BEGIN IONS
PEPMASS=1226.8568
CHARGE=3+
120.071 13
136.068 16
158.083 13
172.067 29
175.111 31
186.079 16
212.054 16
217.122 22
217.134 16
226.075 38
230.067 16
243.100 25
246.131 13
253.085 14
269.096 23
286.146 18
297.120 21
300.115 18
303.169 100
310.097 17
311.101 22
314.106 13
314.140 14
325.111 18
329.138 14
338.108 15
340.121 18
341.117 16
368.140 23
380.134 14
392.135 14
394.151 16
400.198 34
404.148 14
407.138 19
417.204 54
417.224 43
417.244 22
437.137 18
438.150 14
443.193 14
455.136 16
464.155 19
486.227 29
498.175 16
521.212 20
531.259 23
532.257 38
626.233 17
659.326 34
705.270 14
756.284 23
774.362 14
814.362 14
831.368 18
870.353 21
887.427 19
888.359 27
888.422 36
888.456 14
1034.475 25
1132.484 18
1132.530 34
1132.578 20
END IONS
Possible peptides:
- NGGGSGSGGYNEGNSGGGQYFGGGQNDNPFGGN(+0.98)QNNQR	0.35
- NGGGSGSGGYNEGNSGGGQYFGGGQNDNPFGGNQN(+0.98)NQR	0.05
- NGGGSGSGGYNEGNSGGGQYFGGGQNDNPFGGNQNNQR as its M+1 isotope	0.05
- N(+0.98)GGGSGSGGYNEGNSGGGQYFGGGQNDNPFGGNQNNQR	0.05
Identified fragments (top candidate): [(286.146, "y2-NH3"), (400.198, "y3-NH3"), (417.224, "y3"), (531.259, "y4"), (659.326, "y5"), (774.362, "y6"), (814.362, "y7-NH3"), (831.368, "y7"), (1132.530, "y10")]

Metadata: The origin of the sample is Bacillus subtilis. Sample conditions: extract: phosphopeptide enrichment. Proteins were subjected to digestion with trypsin. Instrument | TripleTOF 5600.